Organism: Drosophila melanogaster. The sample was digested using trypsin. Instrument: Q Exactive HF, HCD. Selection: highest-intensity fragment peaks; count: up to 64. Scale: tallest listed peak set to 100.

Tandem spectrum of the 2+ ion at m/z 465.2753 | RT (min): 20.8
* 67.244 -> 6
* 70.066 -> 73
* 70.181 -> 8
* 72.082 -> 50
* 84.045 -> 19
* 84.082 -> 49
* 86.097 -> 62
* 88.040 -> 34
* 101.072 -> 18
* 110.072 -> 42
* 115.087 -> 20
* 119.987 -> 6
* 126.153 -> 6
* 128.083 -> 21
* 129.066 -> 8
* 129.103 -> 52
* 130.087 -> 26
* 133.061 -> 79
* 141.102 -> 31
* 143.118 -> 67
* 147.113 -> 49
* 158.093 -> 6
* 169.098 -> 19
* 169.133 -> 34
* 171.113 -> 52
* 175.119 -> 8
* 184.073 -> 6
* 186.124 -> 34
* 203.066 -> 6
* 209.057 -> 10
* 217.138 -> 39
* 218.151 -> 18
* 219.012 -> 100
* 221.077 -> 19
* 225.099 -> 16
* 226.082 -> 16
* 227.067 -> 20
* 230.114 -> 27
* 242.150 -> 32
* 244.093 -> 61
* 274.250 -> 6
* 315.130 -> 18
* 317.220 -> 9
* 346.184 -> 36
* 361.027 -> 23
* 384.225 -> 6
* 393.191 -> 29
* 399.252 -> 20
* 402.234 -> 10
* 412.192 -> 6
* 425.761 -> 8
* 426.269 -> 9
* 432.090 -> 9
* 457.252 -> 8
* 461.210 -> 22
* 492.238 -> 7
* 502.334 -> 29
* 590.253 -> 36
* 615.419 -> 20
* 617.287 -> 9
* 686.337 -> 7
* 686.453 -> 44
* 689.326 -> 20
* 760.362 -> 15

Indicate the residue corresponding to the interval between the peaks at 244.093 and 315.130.
For a gap of 71.037, the match is alanine (A), with residue mass 71.037.

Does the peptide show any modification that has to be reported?
Yes. To report: carbamidomethylation on K5.

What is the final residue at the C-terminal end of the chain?
That is lysine (K).

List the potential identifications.
DQAIK(+57.02)VAK (probable, 90%)

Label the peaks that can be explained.
72.082 is immonium V; 84.045 is immonium Q-NH3; 84.082 is immonium K-NH3; 86.097 is immonium L/I; 88.040 is a1; 101.072 is immonium Q; 129.103 is y1-H2O; 130.087 is y1-NH3; 147.113 is y1; 218.151 is y2; 226.082 is b2-H2O; 227.067 is b2-NH3; 244.093 is b2; 315.130 is b3; 317.220 is y3; 399.252 is y7-NH3++; 502.334 is y4; 615.419 is y5; 686.453 is y6